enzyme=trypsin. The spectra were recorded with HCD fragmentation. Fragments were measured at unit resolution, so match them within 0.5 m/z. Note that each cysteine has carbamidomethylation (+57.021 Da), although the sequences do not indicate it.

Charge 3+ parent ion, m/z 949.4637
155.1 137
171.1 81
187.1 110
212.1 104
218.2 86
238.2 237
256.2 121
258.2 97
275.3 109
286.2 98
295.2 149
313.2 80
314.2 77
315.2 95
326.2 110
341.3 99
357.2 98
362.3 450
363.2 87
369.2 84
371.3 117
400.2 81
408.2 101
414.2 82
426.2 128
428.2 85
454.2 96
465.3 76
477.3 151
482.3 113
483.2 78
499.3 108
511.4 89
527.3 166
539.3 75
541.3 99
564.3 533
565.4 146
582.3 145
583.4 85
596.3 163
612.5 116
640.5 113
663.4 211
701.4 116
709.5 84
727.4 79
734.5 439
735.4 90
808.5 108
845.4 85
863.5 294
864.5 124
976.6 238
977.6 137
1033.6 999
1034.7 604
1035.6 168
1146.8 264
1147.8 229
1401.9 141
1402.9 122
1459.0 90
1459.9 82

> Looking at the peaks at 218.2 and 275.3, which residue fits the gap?
The match is glycine (G): gap 57.1, residue mass 57.0.

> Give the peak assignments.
[(218.2, "y2"), (275.3, "y3"), (362.3, "y4"), (477.3, "y5"), (564.3, "y6"), (663.4, "y7"), (734.5, "y8"), (863.5, "y9"), (976.6, "y10"), (1033.6, "y11"), (1146.8, "y12"), (1401.9, "y15"), (701.4, "y15²⁺"), (286.2, "b3"), (357.2, "b4"), (414.2, "b5"), (527.3, "b6"), (640.5, "b7"), (727.4, "b8"), (845.4, "y9-H2O"), (709.5, "b8-H2O"), (808.5, "b9-H2O"), (612.5, "a7"), (258.2, "a3 or y3-NH3"), (363.2, "y4 iso1"), (565.4, "y6 iso1"), (735.4, "y8 iso1"), (864.5, "y9 iso1"), (977.6, "y10 iso1"), (1034.7, "y11 iso1"), (1147.8, "y12 iso1"), (1402.9, "y15 iso1")]

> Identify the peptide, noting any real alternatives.
VGEAGLLSVDCSEAGPGTLGLEAVSDSGAK (near certain, 99%)

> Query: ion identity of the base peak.
That's y11 at m/z 1033.6, in other words the last 11 residues (GLEAVSDSGAK), charge 1+.

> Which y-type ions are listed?
y2, y3, y4, y5, y6, y7, y8, y9, y10, y11, y12 and y15.

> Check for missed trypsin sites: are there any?
No missed cleavages.

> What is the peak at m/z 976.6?
What appears at m/z 976.6 is y10, namely the last 10 residues (LEAVSDSGAK), charge 1+.